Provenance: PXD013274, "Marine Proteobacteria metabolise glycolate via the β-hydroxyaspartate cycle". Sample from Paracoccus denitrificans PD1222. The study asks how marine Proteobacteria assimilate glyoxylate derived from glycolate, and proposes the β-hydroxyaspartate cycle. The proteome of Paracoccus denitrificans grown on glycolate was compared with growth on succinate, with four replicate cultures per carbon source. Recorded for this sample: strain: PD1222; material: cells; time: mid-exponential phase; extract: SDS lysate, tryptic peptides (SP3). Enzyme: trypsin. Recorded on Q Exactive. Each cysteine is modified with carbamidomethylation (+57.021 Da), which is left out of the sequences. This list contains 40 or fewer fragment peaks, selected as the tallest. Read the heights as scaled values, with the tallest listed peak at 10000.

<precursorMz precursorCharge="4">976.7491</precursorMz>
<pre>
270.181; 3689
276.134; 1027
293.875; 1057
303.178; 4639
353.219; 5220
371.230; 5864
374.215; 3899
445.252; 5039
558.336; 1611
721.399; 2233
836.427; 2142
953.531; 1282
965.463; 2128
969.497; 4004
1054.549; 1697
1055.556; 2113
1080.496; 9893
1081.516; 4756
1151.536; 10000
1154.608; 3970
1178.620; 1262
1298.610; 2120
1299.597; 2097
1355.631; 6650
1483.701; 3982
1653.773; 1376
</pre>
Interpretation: VGLTPAAAAEAVAHGHQVLVETGAGLGAGFADEDYLAAGAR - 90%
Molecular formula: C171H267N49O56 | Share of listed intensity explained: 75% | Bond coverage: 14 of 40 | Precursor neutral mass: 3902.967 Da | Residues the ladder does not order: V1-L3, P5-G25, L26-A28, G39-R41
Marked peaks:
303.18 → y3+
374.22 → y4+
445.25 → y5+
558.34 → y6+
721.40 → y7+
836.43 → y8+
965.46 → y9+
1080.50 → y10+
1151.54 → y11+
1298.61 → y12+
1355.63 → y13+
270.18 → b3+
371.23 → b4+
1154.61 → b25++
353.22 → b4-H2O+
276.13 → internal AGF